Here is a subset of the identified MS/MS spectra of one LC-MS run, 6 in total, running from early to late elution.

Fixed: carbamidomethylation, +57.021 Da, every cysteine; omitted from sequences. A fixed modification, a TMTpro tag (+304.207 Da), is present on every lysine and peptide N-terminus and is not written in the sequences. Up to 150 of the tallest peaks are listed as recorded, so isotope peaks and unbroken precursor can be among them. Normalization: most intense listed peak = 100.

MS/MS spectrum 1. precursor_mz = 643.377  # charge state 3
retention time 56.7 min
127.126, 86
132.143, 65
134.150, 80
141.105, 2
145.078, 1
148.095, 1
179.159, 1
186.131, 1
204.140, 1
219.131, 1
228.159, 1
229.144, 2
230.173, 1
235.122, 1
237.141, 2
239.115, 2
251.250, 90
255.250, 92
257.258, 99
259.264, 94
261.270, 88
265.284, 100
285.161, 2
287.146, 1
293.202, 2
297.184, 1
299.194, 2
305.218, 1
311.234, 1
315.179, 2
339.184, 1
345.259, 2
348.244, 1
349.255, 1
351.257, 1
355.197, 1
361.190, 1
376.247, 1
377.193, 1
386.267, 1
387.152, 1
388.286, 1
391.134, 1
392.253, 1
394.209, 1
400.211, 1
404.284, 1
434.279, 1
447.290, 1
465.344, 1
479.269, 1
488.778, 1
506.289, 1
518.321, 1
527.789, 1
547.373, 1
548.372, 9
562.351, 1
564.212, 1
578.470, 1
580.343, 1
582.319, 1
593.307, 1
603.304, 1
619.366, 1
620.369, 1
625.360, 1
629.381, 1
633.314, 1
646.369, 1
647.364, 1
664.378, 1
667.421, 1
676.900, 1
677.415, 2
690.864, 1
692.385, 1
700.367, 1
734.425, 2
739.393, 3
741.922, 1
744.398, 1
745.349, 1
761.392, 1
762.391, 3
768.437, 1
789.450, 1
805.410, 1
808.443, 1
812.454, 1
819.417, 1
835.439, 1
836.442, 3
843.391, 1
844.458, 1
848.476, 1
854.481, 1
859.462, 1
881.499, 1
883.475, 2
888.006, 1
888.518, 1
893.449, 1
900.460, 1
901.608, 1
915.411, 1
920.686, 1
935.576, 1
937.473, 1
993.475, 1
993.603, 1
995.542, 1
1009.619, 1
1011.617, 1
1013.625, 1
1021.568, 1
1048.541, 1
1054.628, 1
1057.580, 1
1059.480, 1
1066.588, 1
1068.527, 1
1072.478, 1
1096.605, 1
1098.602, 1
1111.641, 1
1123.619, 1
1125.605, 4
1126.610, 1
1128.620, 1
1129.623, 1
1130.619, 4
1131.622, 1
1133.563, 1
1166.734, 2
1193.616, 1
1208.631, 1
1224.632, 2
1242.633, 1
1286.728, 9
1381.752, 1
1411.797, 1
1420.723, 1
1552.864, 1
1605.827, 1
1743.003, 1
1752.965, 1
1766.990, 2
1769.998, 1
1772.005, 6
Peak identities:
548.372: y2+ +PK
677.415: y3+ +E
1166.734: y5+ +GK
1552.864: y9+
376.247: b1+ +A
447.290: b2+ +A
518.321: b3+ +A
647.364: b4+ +E
762.391: b5+ +D
819.417: b6+ +G
768.437: y9-NH3++
127.126: reporter
132.143: reporter
134.150: reporter
Proposed peptide: AAAEDGKEPK
Chance of being right: 0.90

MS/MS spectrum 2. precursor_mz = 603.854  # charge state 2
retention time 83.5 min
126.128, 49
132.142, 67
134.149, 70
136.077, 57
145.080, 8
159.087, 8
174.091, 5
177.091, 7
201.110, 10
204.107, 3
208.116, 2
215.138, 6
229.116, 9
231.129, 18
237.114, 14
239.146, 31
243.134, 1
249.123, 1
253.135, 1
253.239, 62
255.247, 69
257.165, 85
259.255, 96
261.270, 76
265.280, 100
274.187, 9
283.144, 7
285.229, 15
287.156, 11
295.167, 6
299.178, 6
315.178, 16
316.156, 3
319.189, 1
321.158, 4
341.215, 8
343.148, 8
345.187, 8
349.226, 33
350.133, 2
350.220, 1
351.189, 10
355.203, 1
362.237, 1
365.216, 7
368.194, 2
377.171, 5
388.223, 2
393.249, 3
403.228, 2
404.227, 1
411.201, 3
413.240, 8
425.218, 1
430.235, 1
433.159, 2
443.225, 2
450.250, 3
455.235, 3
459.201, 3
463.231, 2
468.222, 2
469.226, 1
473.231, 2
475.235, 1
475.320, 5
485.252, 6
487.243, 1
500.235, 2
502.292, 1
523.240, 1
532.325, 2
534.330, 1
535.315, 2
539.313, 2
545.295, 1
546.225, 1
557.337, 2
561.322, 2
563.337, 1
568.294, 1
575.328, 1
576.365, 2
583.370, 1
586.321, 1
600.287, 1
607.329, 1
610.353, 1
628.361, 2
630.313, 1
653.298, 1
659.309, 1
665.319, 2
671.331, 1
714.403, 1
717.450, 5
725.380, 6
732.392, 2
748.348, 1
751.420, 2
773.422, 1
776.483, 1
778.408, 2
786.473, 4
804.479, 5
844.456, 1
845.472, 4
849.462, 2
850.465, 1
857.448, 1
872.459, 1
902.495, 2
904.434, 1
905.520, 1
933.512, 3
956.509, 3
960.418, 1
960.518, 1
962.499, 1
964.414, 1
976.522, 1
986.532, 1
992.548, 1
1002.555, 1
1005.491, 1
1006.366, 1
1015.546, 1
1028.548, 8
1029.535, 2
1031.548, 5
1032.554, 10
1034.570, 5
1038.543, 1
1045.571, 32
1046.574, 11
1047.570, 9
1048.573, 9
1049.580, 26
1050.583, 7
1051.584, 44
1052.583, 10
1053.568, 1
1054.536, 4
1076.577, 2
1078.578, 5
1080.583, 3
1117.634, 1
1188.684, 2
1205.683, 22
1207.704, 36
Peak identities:
274.187: y2+ +VR
403.228: y3+ +E
732.392: y6+ +ELS
845.472: y7+ +I
362.237: b1+ +G
475.320: b2+ +I
717.450: b4+ +EL
804.479: b5+ +S
933.512: b6+ +E
257.165: y2-NH3+
473.231: y4-NH3+
586.321: y5-NH3+
786.473: b5-H2O+
576.365: a3+
776.483: a5+
905.520: a6+
126.128: reporter
132.142: reporter
134.149: reporter
Proposed peptide: GIELSEVR
Chance of being right: 0.90

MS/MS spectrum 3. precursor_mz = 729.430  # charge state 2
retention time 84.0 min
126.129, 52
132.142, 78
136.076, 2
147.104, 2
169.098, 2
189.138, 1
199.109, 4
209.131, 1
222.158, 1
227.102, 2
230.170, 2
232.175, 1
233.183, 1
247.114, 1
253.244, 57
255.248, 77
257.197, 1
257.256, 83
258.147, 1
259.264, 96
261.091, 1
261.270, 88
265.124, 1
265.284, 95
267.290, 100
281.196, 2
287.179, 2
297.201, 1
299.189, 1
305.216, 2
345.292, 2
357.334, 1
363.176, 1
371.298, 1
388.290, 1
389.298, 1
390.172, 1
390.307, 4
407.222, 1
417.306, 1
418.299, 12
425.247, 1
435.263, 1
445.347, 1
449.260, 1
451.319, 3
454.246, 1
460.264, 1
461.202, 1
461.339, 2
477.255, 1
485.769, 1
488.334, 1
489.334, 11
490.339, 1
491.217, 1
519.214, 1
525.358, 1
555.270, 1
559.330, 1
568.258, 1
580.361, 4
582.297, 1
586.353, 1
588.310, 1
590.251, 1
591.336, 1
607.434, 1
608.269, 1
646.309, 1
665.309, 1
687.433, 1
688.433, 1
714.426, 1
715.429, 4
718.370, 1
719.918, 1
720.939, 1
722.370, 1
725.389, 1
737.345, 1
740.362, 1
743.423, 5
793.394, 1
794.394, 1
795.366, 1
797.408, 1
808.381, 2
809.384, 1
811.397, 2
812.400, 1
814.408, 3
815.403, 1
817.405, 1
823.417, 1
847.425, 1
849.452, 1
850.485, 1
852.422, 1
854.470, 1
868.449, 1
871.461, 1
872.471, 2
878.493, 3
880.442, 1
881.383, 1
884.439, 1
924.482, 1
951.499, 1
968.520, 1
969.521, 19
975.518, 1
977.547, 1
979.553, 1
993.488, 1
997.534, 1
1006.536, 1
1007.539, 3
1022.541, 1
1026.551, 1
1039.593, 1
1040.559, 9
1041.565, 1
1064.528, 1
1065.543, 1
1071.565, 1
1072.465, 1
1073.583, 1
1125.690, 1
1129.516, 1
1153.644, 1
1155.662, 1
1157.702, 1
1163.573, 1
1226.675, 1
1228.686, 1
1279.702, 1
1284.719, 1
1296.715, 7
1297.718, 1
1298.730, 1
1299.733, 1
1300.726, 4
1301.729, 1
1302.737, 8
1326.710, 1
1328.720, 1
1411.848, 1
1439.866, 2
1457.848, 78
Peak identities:
451.319: y1+ +K
580.361: y2+ +E
743.423: y3+ +Y
872.471: y4+ +E
969.521: y5+ +P
1040.559: y6+ +A
418.299: b1+ +L
489.334: b2+ +A
715.429: b4+ +PE
878.493: b5+ +Y
1007.539: b6+ +E
951.499: y5-H2O+
1022.541: y6-H2O+
390.307: a1+
461.339: a2+
687.433: a4+
1457.848: parent+
136.076: imm. Y
305.216: intact tag
126.129: reporter
132.142: reporter
490.339: b2+ isotope
688.433: a4+ isotope
1041.565: y6+ isotope
Proposed peptide: LAPEYEK
Chance of being right: 0.90

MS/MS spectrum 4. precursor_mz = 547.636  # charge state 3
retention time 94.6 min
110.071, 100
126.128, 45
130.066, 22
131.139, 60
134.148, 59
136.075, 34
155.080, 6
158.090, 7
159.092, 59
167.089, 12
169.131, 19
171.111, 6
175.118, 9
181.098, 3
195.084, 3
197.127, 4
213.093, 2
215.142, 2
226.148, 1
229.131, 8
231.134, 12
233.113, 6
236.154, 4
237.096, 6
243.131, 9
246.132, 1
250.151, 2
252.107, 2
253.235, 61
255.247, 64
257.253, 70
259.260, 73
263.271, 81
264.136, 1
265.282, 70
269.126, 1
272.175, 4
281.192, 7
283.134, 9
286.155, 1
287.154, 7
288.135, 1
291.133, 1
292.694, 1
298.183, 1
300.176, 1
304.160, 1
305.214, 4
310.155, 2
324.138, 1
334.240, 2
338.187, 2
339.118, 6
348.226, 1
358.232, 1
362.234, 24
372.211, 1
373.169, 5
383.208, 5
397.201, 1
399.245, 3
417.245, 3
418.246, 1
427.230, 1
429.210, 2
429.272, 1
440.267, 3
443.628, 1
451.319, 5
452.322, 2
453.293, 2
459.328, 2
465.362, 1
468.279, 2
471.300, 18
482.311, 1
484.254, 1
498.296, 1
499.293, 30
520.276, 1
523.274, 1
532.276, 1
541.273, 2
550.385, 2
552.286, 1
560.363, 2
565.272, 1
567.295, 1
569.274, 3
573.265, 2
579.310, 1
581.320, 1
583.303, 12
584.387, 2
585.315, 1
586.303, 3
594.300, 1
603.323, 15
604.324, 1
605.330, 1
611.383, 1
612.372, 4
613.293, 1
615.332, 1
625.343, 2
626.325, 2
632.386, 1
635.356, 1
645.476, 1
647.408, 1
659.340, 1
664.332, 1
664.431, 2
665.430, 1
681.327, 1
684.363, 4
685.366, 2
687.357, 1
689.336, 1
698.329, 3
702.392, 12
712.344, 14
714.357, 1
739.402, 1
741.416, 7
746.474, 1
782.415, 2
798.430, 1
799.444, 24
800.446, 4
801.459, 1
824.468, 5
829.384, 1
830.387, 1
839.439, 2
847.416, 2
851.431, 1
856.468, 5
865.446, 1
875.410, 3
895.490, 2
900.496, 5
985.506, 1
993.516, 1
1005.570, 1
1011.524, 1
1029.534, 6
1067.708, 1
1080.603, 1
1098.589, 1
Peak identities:
175.118: y1+ +R
304.160: y2+ +E
417.245: y3+ +I
603.323: y4+ +W
702.392: y5+ +V
799.444: y6+ +P
900.496: y7+ +T
1029.534: y8+ +E
427.230: y10+++ +HL
362.234: b1+ +G
499.293: b2+ +H
250.151: b2++
612.372: b3+ +L
741.416: b4+ +E
158.090: y1-NH3+
585.315: y4-H2O+
586.303: y4-NH3+
782.415: y6-NH3+
1011.524: y8-H2O+
334.240: a1+
471.300: a2+
584.387: a3+
383.208: int(PVW)
429.210: int(WIE)
484.254: int(TPVW)
110.071: imm. H
159.092: imm. W
305.214: intact tag
126.128: reporter
131.139: reporter
134.148: reporter
418.246: y3+ isotope
604.324: y4+ isotope
800.446: y6+ isotope
Proposed peptide: GHLETPVWIER
Chance of being right: 0.90

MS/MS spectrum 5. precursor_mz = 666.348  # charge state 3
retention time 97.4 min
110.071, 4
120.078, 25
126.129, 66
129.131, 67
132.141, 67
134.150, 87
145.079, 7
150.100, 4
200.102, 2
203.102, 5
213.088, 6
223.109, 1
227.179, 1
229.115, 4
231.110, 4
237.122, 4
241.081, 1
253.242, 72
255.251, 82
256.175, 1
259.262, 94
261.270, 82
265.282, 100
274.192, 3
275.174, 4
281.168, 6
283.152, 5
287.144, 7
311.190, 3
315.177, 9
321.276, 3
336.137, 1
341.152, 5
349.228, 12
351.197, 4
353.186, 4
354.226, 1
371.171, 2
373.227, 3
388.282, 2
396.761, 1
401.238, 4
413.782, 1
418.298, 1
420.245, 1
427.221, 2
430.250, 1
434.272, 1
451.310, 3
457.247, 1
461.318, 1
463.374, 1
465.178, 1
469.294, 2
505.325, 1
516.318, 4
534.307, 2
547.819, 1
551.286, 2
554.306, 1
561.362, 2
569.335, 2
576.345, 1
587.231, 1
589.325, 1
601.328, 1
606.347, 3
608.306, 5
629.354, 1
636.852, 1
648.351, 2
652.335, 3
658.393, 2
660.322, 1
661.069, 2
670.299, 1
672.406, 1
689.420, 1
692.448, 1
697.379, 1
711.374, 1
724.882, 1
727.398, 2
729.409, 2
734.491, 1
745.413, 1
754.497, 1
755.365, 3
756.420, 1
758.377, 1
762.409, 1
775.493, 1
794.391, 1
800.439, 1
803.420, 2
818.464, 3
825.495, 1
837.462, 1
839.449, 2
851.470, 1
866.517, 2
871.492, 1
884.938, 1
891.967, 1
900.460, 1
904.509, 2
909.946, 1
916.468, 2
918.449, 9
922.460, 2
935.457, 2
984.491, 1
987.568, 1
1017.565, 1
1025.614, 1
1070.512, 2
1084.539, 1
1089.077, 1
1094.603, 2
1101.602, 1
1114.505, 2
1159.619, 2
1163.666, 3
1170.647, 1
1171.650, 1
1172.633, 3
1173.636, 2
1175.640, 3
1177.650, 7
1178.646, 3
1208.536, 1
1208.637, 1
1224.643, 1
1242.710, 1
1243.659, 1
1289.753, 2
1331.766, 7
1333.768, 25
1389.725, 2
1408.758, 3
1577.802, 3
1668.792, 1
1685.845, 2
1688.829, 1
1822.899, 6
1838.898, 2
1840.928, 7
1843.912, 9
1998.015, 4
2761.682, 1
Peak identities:
754.497: y3+ +FKR
1389.725: y8+
1577.802: y10+ +MG
420.245: b1+ +D
551.286: b2+ +M
608.306: b3+ +G
755.365: b4+ +F
1114.505: b7+ +TEE
1822.899: b10+ +EFK
866.517: y4-NH3+
1224.643: y7-H2O+
120.078: imm. F
126.129: reporter
129.131: reporter
132.141: reporter
134.150: reporter
Proposed peptide: DMGFTEEEFKR
Chance of being right: 0.90

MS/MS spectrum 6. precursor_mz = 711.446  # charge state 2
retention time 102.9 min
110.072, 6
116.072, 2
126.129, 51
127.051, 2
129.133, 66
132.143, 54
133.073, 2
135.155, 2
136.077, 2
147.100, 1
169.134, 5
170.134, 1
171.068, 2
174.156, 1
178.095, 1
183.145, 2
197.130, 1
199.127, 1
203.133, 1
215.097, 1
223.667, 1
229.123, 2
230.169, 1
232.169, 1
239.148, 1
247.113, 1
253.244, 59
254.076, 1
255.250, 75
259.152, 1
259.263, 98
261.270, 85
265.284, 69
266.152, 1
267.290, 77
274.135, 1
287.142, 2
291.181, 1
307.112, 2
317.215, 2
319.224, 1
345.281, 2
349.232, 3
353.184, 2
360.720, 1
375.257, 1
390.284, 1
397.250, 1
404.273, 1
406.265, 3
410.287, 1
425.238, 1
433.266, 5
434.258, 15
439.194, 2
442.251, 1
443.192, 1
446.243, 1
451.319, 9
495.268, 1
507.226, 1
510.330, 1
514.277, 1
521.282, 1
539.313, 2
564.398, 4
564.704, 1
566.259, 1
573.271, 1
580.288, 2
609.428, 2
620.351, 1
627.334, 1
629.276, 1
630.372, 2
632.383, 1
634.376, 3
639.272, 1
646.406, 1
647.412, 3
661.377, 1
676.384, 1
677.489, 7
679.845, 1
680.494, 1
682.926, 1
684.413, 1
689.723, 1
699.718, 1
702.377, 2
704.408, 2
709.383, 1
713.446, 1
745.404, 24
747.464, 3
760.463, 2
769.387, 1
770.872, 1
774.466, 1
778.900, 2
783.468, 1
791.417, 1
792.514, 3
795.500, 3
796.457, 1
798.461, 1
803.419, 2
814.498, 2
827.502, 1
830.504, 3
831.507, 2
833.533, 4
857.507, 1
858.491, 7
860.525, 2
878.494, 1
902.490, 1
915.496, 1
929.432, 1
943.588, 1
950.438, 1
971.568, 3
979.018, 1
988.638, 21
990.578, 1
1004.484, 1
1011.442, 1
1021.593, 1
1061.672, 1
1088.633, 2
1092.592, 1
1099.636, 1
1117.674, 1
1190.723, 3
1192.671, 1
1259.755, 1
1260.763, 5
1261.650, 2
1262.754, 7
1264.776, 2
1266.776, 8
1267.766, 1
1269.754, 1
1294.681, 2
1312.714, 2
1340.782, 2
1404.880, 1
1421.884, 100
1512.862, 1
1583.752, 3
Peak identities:
451.319: y1+ +K
564.398: y2+ +I
677.489: y3+ +I
792.514: y4+ +D
988.638: y6+ +PV
434.258: b1+ +E
630.372: b3+ +PV
745.404: b4+ +D
858.491: b5+ +I
971.568: b6+ +I
406.265: a1+
1421.884: parent+
126.129: reporter
129.133: reporter
132.143: reporter
135.155: reporter
Proposed peptide: EPVDIIK
Chance of being right: 0.90

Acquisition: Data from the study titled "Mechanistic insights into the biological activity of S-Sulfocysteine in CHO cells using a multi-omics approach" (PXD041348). The sample material stems from Cricetulus griseus. Recorded for this sample: run type: fraction series; strain: CHO-K1 GS; material: cells; extract: tryptic peptides, high pH reversed-phase fraction; fraction: fraction 2. Peptides were generated by digestion with trypsin. Spectra from timsTOF Pro.